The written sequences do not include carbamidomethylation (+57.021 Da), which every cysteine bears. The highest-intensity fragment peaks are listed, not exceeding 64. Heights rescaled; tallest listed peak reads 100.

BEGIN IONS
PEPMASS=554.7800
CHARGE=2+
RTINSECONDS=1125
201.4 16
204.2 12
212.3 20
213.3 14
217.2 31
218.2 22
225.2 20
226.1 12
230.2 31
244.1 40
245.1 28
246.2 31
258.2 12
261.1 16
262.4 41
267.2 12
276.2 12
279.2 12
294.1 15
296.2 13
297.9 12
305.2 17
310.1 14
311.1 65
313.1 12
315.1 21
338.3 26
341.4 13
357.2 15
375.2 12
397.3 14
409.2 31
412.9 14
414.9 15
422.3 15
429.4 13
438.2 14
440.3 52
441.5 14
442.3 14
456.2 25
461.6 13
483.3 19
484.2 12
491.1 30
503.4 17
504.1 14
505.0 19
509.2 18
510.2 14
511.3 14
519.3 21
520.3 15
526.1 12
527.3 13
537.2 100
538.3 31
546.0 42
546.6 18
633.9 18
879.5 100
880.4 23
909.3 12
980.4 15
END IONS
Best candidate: KTPDYEEVK
Assignment confidence: very high
Precursor error: +0.6 ppm | Intensity explained: 25% | Protein match: Uncharacterized protein YddJ (yddJ, P96647) | Protein positions: 110-118 | Organism: Bacillus subtilis | Precursor neutral mass: 1107.545 Da | Residues whose order the peaks leave open: P3-D4, Y5-E6, V8-K9
Annotation: 212.3 = b2-H2O, 230.2 = b2, 246.2 = y2, 310.1 = b3-NH3, 375.2 = y3, 440.3 = y7++, 442.3 = b4, 546.0 = precursor-H2O++, 879.5 = y7, 880.4 = y7 13C, 980.4 = y8

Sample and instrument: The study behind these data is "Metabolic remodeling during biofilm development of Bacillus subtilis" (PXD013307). Derived from Bacillus subtilis subsp. subtilis NCIB 3610 = ATCC 6051 = DSM 10. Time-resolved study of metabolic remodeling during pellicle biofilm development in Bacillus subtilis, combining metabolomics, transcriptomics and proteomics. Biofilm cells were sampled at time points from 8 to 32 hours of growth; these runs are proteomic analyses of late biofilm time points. Sample conditions: strain: NCIB 3610; material: pellicle biofilm cells; time: 32 h. Digestion was done with trypsin. The technique used to fragment the peptides was HCD. Fragment tolerance: 0.5 m/z.